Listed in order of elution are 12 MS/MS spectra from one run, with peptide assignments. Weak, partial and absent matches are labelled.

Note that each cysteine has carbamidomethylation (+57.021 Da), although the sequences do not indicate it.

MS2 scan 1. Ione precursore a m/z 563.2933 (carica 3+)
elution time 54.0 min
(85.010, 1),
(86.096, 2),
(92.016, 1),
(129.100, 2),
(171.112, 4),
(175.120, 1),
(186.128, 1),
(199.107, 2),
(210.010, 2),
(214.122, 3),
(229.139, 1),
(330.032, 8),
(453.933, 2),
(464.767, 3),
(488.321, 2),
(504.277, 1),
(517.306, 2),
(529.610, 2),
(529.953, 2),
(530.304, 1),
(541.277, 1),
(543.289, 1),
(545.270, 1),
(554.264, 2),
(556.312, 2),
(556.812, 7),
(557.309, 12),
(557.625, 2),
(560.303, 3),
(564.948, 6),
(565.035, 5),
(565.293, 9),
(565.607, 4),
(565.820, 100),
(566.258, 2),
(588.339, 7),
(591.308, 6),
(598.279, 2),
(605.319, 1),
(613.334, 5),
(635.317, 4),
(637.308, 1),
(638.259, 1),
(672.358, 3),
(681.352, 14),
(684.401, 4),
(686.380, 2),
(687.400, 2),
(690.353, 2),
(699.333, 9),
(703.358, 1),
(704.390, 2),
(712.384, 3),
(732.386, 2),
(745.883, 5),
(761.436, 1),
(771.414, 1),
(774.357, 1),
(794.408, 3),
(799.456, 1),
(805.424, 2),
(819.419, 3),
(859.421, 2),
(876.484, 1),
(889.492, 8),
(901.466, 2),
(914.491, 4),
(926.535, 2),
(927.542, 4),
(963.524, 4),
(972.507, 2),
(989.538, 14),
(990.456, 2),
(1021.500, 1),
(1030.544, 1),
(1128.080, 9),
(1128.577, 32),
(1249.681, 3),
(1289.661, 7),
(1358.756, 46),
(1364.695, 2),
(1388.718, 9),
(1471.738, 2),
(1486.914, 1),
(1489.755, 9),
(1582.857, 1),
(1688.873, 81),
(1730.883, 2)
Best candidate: TPTVNADTREDLLSR 90%
Modified residues: none
Theoretical neutral mass: 1686.8537 Da
Mass error: +2.6 ppm
Explained intensity: 13%
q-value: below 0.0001
Annotation:
* 86.096 = L/I immonium
* 171.112 = a2
* 175.120 = y1
* 199.107 = b2
* 488.321 = y4
* 529.610 = y14^3
* 557.625 = precursor-17^3
* 699.333 = b7
* 732.386 = y6
* 972.507 = y8-17
* 989.538 = y8
* 1289.661 = y11
* 1388.718 = y12
* 1471.738 = y13-18
* 1489.755 = y13

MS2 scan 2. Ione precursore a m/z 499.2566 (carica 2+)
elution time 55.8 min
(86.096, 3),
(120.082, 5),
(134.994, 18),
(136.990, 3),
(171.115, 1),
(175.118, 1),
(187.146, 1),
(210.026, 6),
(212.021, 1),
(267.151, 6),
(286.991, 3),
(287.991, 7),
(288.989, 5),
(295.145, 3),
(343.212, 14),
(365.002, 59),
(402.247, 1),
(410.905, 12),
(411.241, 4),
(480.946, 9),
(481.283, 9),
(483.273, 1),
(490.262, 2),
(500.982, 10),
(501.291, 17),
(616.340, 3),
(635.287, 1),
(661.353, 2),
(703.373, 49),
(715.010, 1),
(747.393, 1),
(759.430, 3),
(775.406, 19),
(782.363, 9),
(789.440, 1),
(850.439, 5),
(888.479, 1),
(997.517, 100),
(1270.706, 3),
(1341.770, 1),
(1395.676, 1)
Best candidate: FFSDVVQR 99%
Modified residues: none
Theoretical neutral mass: 996.5029 Da
Mass error: -4.2 ppm
Explained intensity: 18%
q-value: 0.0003
Annotation:
* 120.082 = F immonium
* 175.118 = y1
* 267.151 = a2
* 295.145 = b2
* 402.247 = y3
* 616.340 = y5
* 703.373 = y6
* 850.439 = y7

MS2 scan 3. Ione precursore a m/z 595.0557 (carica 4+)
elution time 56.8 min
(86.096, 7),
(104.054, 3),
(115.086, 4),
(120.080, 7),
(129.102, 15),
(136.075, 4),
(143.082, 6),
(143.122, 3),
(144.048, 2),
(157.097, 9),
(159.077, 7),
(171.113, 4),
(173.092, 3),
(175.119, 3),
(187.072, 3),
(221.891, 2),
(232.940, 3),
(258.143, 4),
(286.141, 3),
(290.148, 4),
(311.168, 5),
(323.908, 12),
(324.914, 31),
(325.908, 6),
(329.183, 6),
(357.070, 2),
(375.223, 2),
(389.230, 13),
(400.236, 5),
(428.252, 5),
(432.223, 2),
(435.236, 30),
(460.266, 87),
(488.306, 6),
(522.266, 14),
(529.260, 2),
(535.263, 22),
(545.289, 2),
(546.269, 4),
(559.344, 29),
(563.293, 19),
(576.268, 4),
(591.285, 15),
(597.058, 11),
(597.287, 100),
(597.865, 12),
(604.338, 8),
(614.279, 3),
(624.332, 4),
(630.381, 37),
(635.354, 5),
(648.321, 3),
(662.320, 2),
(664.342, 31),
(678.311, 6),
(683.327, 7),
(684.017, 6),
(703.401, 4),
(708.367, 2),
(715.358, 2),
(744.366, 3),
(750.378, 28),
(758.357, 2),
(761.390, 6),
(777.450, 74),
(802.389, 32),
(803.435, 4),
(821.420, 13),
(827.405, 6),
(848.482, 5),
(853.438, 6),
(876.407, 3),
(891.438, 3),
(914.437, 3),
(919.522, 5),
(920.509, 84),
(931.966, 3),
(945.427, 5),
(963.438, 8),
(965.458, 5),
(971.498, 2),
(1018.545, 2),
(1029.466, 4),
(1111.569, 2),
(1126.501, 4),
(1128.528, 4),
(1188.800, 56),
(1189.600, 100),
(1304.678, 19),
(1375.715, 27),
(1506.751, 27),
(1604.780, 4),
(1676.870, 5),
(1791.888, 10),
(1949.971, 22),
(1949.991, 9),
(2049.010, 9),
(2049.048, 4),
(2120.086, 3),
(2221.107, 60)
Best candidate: GVTAVSADGLMAGGATKADNVDKTK 99%
Modified residues: none
Theoretical neutral mass: 2376.1955 Da
Mass error: -0.8 ppm
Explained intensity: 22%
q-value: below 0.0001
Annotation:
* 86.096 = L/I immonium
* 104.054 = M immonium
* 129.102 = a2
* 157.097 = b2
* 258.143 = b3
* 286.141 = internal-DGL
* 311.168 = b4-18
* 329.183 = b4
* 428.252 = b5
* 624.332 = y12^2
* 683.327 = b8-18
* 744.366 = b17^2
* 758.357 = b9
* 802.389 = y7-17
* 853.438 = b10-18
* 931.966 = y19^2
* 1018.545 = y9
* 1304.678 = y13
* 1375.715 = y14
* 1506.751 = y15
* 1676.870 = y17
* 1791.888 = y18
* 1949.971 = y20
* 2049.010 = y21
* 2120.086 = y22
* 2221.107 = y23

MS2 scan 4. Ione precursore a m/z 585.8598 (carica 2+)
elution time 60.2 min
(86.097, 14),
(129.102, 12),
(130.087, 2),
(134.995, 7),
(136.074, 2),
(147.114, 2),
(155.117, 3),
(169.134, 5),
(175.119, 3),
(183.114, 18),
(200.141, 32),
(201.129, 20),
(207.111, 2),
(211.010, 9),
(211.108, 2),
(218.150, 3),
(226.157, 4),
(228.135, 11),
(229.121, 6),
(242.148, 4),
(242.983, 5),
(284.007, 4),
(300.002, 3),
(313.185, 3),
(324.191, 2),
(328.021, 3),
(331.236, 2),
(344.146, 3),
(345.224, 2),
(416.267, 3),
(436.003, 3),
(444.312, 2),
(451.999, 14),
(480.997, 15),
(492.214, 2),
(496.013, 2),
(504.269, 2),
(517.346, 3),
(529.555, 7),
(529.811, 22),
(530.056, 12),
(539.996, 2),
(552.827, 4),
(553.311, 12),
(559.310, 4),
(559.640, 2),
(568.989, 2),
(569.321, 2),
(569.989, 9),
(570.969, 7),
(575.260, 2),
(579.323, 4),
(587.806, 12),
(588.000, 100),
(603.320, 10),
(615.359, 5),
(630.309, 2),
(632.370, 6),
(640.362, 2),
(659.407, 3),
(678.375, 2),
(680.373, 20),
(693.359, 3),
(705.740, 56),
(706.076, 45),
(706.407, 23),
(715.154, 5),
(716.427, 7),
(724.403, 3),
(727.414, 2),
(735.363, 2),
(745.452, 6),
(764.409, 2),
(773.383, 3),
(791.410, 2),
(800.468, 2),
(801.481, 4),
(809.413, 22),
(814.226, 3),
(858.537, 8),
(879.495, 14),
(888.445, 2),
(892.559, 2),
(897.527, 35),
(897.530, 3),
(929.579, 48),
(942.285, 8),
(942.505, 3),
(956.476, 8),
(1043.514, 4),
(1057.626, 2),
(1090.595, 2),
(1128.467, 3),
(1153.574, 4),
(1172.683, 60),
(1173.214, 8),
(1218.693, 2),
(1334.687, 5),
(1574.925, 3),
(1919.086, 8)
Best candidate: IQALIDTLRK 90%
Modified residues: none
Theoretical neutral mass: 1169.7132 Da
Mass error: -7.0 ppm
Explained intensity: 12%
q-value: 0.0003
Annotation:
* 86.097 = L/I immonium
* 129.102 = y1-18
* 130.087 = y1-17
* 147.114 = y1
* 242.148 = b2
* 313.185 = b3
* 517.346 = y4
* 632.370 = y5
* 745.452 = y6
* 858.537 = y7
* 929.579 = y8
* 1057.626 = y9

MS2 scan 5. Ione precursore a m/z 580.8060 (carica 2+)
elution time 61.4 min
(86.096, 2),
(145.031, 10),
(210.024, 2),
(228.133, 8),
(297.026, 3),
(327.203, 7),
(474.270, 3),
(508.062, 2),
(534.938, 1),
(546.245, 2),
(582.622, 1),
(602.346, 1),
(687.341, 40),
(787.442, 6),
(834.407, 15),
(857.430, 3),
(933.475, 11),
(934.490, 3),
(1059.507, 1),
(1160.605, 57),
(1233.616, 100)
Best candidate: LNVFPDGGVSR 90%
Modified residues: none
Theoretical neutral mass: 1159.5986 Da
Mass error: -1.0 ppm
Explained intensity: 51%
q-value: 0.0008
Annotation:
* 86.096 = L/I immonium
* 228.133 = b2
* 327.203 = b3
* 474.270 = b4
* 687.341 = y7
* 834.407 = y8
* 933.475 = y9
* 1160.605 = precursor

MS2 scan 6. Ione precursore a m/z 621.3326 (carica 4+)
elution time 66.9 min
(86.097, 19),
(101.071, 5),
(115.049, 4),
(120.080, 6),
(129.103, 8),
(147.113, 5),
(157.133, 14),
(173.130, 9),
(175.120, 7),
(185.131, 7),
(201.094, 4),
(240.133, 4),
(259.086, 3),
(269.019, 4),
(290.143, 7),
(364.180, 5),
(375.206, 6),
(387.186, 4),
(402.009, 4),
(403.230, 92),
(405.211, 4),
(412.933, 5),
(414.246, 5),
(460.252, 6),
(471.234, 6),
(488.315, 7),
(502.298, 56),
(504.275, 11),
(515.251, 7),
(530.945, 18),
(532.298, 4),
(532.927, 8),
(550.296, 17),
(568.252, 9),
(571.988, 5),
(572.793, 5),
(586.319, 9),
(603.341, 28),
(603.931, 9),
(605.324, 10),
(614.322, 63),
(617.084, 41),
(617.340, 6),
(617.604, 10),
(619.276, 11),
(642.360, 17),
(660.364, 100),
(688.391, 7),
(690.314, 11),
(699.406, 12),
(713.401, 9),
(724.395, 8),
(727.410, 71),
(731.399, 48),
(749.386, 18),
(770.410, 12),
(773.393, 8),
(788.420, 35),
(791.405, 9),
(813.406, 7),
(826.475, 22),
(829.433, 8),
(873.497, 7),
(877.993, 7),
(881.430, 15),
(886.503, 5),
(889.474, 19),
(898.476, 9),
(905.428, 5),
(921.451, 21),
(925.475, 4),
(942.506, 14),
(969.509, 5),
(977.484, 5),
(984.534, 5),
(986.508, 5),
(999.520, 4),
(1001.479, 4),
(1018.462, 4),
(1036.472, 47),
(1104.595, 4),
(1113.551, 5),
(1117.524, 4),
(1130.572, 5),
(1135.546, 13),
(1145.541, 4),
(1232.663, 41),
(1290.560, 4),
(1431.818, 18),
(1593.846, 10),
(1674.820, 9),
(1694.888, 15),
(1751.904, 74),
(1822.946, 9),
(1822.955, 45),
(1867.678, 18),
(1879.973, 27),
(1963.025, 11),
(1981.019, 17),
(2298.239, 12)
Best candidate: AIQVLREQRPELCTGAGTVLDR 90%
Modified residues: only the fixed ones
Theoretical neutral mass: 2481.3122 Da
Mass error: -4.4 ppm
Explained intensity: 49%
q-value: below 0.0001
Annotation:
* 86.097 = L/I immonium
* 101.071 = Q immonium
* 157.133 = a2
* 175.120 = y1
* 185.131 = b2
* 290.143 = y2
* 403.230 = y3
* 502.298 = y4
* 572.793 = y11-18^2
* 586.319 = y5-17
* 603.341 = y5
* 617.084 = precursor-17^4
* 617.340 = precursor-17^4 iso1
* 642.360 = y6-18
* 660.364 = y6
* 713.401 = y7-18
* 731.399 = y7
* 770.410 = y8-18
* 788.420 = y8
* 889.474 = y9
* 1145.541 = y11-17
* 1593.846 = b13
* 1694.888 = b14
* 1751.904 = b15
* 1822.955 = b16
* 1879.973 = b17
* 1963.025 = b18-18
* 1981.019 = b18

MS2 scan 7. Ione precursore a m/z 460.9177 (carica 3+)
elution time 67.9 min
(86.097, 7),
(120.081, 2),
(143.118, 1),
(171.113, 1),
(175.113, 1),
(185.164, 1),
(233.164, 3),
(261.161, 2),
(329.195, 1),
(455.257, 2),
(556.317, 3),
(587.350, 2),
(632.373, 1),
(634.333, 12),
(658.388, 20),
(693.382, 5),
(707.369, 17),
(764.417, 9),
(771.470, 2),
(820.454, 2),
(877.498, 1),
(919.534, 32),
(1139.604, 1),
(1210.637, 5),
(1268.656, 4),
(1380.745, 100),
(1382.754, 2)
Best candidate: VAADFLRQHPLN 45%; VAADFLRQHPIN 45%
The sequence fits with Ile and with Leu.
Annotation, assuming the first:
* 86.097 = L/I immonium
* 120.081 = F immonium
* 143.118 = a2
* 171.113 = b2
* 764.417 = y6
* 877.498 = y7
* 1139.604 = y9
* 1210.637 = y10
* 1380.745 = precursor

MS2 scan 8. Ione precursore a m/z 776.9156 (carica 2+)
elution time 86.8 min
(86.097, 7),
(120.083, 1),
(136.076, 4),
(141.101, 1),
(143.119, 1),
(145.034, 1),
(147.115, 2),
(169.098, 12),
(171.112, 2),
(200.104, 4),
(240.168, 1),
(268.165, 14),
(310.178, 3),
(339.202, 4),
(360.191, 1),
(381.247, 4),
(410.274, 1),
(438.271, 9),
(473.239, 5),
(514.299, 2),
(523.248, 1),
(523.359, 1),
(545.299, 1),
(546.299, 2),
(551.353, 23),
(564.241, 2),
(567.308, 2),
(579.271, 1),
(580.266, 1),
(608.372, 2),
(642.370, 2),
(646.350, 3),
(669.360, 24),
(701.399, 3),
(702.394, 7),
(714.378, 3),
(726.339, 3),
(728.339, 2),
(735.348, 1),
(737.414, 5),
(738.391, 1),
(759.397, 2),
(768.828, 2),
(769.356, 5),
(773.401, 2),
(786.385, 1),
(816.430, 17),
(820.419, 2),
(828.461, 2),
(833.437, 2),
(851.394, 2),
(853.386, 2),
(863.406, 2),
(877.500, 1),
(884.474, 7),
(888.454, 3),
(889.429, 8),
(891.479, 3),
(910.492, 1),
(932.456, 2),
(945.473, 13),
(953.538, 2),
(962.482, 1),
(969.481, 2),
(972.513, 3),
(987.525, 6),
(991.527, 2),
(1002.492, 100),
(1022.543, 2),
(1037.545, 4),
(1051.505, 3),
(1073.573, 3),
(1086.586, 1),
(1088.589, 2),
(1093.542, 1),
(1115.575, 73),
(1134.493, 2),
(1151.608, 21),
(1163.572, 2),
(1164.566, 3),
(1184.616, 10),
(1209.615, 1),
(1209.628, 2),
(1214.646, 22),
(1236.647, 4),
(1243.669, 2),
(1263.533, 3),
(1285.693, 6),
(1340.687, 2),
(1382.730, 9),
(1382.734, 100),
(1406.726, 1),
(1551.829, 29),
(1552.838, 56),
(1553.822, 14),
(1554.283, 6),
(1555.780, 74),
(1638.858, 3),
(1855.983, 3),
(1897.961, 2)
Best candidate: VAPAVLGEFPVYYK 90%
Modified residues: none
Theoretical neutral mass: 1551.8337 Da
Mass error: -11.0 ppm
Explained intensity: 63%
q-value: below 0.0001
Annotation:
* 86.097 = L/I immonium
* 120.083 = F immonium
* 136.076 = Y immonium
* 141.101 = internal-AP-28
* 143.119 = a2
* 147.115 = y1
* 169.098 = internal-AP
* 171.112 = b2
* 240.168 = a3
* 268.165 = b3
* 310.178 = y2
* 339.202 = b4
* 360.191 = internal-PVY
* 381.247 = internal-PAVL
* 410.274 = a5
* 438.271 = b5
* 473.239 = y3
* 523.359 = a6
* 551.353 = b6
* 608.372 = b7
* 669.360 = y5
* 737.414 = b8
* 816.430 = y6
* 884.474 = b9
* 945.473 = y7
* 1002.492 = y8
* 1115.575 = y9
* 1214.646 = y10
* 1243.669 = b12
* 1285.693 = y11
* 1382.734 = y12
* 1406.726 = b13
* 1552.838 = precursor

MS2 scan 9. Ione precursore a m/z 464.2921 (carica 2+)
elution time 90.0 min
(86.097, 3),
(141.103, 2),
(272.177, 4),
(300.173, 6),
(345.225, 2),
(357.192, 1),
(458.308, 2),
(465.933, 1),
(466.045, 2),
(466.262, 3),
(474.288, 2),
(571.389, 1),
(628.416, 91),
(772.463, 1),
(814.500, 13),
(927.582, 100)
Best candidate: LWGLLGIR 99%
Modified residues: none
Theoretical neutral mass: 926.5702 Da
Mass error: -0.6 ppm
Explained intensity: 96%
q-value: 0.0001
Annotation:
* 86.097 = L/I immonium
* 272.177 = a2
* 300.173 = b2
* 345.225 = y3
* 357.192 = b3
* 458.308 = y4
* 571.389 = y5
* 628.416 = y6
* 814.500 = y7
* 927.582 = precursor

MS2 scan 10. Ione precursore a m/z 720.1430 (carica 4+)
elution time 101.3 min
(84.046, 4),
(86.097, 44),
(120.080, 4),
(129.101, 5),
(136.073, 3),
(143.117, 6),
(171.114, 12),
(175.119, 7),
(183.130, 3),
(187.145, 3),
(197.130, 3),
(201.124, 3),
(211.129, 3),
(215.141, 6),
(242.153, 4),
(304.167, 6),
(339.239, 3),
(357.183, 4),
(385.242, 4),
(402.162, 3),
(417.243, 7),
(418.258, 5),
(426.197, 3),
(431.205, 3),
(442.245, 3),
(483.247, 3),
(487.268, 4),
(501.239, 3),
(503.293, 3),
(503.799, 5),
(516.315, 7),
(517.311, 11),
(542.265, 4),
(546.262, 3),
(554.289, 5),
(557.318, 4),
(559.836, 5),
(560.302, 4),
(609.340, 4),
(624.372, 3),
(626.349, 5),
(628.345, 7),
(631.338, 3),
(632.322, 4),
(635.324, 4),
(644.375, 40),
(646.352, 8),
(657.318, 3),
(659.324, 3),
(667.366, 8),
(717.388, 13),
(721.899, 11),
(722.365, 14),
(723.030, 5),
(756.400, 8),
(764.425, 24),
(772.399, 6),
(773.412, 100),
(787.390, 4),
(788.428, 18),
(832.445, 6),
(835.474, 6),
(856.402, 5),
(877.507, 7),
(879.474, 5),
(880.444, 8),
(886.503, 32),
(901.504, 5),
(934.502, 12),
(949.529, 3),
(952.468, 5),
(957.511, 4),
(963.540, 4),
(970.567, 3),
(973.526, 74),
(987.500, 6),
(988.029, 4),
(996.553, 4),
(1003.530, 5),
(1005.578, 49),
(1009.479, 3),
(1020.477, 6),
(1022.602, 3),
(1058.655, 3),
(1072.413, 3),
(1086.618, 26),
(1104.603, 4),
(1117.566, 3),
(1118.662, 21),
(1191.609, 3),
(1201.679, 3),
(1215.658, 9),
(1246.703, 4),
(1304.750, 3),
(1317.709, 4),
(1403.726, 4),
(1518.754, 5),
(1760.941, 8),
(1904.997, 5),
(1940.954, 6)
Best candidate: AVAPLKPAADAIQLDSTELSIEQVLER 99%
Modified residues: none
Theoretical neutral mass: 2876.5495 Da
Mass error: -2.3 ppm
Explained intensity: 59%
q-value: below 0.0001
Annotation:
* 84.046 = E-18 immonium
* 86.097 = L/I immonium
* 143.117 = a2
* 171.114 = b2
* 175.119 = y1
* 201.124 = internal-LS
* 242.153 = b3
* 304.167 = y2
* 339.239 = internal-PLK
* 417.243 = y3
* 426.197 = internal-PAADA
* 487.268 = y8^2
* 503.293 = b11^2
* 516.315 = y4
* 559.836 = b12^2
* 644.375 = y5
* 756.400 = y6-17
* 773.412 = y6
* 879.474 = y24^3
* 880.444 = y15^2
* 886.503 = y7
* 973.526 = y8
* 988.029 = b20-17^2
* 996.553 = b20^2
* 1005.578 = b11
* 1086.618 = y9
* 1118.662 = b12
* 1215.658 = y10
* 1246.703 = b13
* 1403.726 = y12
* 1518.754 = y13
* 1904.997 = b19

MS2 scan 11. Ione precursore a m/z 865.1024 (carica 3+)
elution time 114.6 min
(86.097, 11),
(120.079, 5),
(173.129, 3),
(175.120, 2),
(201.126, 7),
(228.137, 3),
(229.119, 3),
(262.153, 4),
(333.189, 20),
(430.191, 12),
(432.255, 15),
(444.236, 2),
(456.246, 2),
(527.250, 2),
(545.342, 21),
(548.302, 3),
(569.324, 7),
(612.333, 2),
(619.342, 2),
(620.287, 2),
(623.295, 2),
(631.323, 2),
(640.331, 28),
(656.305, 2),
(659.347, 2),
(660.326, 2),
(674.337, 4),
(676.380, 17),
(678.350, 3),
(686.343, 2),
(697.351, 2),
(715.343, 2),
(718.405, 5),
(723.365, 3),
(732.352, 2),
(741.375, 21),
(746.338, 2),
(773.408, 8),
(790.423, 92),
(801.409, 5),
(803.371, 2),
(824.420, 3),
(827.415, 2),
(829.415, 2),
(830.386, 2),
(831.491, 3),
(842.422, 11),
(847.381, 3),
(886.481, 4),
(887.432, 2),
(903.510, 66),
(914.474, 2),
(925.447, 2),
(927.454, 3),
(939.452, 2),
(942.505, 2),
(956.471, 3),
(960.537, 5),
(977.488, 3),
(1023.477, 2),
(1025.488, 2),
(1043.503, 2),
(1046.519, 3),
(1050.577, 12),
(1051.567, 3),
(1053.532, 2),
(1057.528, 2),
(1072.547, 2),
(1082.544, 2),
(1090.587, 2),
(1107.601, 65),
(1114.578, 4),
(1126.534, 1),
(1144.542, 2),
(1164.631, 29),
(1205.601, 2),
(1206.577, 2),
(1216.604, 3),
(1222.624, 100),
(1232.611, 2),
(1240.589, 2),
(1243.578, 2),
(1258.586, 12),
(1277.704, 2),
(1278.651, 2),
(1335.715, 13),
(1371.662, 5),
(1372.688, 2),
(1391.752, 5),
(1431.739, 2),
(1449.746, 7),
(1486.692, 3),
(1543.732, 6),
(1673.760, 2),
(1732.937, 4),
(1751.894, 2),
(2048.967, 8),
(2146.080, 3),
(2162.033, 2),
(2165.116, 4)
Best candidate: SLNDPITTNSTNIDGFLNM(ox)LVAAR 99%
Modified residues: oxidation on M19
Theoretical neutral mass: 2592.2854 Da
Mass error: +0.0 ppm
Explained intensity: 71%
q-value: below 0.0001
Annotation:
* 86.097 = L/I immonium
* 120.079 = F immonium
* 173.129 = a2
* 175.120 = y1
* 201.126 = b2
* 229.119 = internal-ID
* 430.191 = b4
* 527.250 = b5
* 612.333 = a6
* 623.295 = b6-17
* 640.331 = b6
* 659.347 = y6-17
* 676.380 = y6
* 723.365 = b7-18
* 741.375 = b7
* 773.408 = y7-17
* 790.423 = y7
* 824.420 = b8-18
* 842.422 = b8
* 886.481 = y8-17
* 903.510 = y8
* 939.452 = b9-17
* 956.471 = b9
* 977.488 = y18^2
* 1025.488 = b10-18
* 1043.503 = b10
* 1050.577 = y9
* 1082.544 = y20^2
* 1090.587 = y10-17
* 1107.601 = y10
* 1126.534 = b11-18
* 1144.542 = b11
* 1205.601 = y11-17
* 1222.624 = y11
* 1240.589 = b12-18
* 1258.586 = b12
* 1335.715 = y12
* 1371.662 = b13
* 1431.739 = y13-18
* 1449.746 = y13
* 1486.692 = b14
* 1543.732 = b15
* 1673.760 = b16-17
* 1751.894 = y16
* 2146.080 = y20-18

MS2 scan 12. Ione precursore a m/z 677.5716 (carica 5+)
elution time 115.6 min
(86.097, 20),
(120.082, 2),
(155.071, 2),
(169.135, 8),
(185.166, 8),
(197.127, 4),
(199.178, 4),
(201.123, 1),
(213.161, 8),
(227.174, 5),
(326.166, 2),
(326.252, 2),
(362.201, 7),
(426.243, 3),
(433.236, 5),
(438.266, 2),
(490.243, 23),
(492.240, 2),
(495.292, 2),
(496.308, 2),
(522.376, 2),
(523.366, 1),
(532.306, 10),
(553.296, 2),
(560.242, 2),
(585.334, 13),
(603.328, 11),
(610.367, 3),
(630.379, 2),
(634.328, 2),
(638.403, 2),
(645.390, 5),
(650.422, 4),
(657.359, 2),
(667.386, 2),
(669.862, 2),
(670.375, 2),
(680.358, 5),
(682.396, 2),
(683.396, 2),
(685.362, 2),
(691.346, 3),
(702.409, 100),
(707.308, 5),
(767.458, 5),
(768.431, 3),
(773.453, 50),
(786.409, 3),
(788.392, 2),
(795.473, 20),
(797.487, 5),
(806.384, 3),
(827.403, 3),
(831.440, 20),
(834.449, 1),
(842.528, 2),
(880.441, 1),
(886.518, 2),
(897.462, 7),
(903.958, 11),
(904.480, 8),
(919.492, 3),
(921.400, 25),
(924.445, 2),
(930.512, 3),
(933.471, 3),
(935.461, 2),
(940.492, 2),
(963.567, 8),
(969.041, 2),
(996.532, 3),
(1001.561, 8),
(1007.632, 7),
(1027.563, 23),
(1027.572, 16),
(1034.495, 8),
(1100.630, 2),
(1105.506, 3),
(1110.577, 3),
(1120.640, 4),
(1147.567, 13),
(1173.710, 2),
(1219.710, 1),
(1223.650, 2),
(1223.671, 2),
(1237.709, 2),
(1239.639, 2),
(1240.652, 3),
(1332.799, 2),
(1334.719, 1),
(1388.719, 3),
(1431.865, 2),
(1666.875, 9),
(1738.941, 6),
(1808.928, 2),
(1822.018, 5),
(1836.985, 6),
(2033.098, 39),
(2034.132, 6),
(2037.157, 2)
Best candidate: VLLVANGDDVNIGAPVVAGATVVAEVISQGRHDK 90%
Modified residues: none
Theoretical neutral mass: 3382.8209 Da
Mass error: +0.2 ppm
Explained intensity: 17%
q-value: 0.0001
Annotation:
* 86.097 = L/I immonium
* 185.166 = a2
* 213.161 = b2
* 669.862 = y12^2
* 827.403 = y7
* 880.441 = b9-17
* 897.462 = b9
* 940.492 = y8
* 996.532 = b10
* 1110.577 = b11
* 1223.671 = b12
* 1239.639 = y11
* 1240.652 = y11 iso1
* 1666.875 = y16
* 1836.985 = y18
* 2033.098 = y20

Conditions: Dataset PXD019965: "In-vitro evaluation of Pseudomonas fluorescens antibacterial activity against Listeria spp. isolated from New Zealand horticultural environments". The sample is from Pseudomonas fluorescens. The sample: material: cells; medium: BHI broth; time: 24 h growth; extract: whole-cell lysate, tryptic digest. Proteins were cut into peptides with trypsin. The peptides were measured on TripleTOF 6600.